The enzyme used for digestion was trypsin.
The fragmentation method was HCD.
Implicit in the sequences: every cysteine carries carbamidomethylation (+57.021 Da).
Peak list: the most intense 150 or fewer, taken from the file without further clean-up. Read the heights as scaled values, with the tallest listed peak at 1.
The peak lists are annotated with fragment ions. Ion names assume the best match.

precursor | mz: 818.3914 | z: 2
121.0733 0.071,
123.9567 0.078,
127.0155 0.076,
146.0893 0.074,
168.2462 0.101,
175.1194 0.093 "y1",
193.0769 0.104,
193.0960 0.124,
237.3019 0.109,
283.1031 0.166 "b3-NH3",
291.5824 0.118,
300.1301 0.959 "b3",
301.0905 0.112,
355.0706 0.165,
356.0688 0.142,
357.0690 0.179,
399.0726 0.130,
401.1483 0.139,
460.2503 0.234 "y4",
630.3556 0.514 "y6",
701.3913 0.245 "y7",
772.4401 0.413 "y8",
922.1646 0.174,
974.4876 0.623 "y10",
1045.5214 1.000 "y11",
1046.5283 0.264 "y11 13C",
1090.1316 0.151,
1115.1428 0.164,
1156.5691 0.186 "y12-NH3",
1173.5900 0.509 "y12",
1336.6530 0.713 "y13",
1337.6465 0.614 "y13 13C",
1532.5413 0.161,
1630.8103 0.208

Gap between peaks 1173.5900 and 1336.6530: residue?
The spacing comes out at 163.0630. That corresponds to tyrosine (Y), residue mass 163.0633.

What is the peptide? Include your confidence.
NGQYQASDAAGLGLDR
Confidence: confident, 99%
Also possible: none